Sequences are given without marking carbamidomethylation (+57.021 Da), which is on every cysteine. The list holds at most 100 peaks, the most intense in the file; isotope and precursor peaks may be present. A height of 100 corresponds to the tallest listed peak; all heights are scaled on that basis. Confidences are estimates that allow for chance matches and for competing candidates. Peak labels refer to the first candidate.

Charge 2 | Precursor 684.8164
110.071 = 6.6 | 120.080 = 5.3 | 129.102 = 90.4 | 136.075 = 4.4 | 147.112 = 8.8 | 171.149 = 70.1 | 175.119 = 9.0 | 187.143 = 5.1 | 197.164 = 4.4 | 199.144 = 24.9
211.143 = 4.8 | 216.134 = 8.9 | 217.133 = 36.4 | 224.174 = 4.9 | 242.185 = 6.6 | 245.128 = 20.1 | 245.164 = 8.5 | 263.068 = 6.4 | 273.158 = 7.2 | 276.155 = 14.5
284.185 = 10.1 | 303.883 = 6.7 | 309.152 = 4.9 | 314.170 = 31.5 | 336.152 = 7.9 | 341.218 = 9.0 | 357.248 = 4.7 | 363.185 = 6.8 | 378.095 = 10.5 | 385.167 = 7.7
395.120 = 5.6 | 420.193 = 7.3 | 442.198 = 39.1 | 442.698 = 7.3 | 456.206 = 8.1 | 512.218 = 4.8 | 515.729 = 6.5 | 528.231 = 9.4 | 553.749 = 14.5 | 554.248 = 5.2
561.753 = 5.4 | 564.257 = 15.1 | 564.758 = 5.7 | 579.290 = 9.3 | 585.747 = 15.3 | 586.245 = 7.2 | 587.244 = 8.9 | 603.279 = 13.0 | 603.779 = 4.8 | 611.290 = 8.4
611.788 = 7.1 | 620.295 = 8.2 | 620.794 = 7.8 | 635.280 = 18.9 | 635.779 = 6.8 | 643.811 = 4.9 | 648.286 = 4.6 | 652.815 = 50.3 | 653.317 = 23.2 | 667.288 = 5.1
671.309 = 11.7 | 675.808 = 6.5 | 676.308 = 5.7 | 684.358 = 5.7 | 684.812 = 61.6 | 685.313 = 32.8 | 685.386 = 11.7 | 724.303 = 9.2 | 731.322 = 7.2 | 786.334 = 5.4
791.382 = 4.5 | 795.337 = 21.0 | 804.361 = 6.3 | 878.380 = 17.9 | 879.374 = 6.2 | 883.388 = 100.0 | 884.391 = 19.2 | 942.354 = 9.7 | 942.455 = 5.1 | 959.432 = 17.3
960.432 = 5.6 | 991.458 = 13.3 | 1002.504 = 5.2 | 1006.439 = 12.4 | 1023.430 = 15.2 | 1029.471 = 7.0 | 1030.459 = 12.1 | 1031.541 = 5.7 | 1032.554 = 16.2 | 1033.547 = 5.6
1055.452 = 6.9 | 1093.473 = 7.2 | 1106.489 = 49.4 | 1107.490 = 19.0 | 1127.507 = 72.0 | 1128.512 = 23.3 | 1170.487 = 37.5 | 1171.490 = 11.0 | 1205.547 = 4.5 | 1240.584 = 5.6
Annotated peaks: no assignments
Peptide: no confident match

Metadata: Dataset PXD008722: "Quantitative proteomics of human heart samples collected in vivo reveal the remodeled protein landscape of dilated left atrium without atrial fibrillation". The sample was obtained from Homo sapiens. The sample: material: right atrium biopsy; clinical group: mitral valve regurgitation; fraction: 2. The sample was digested using trypsin. Instrument = Q Exactive; fragmentation = HCD.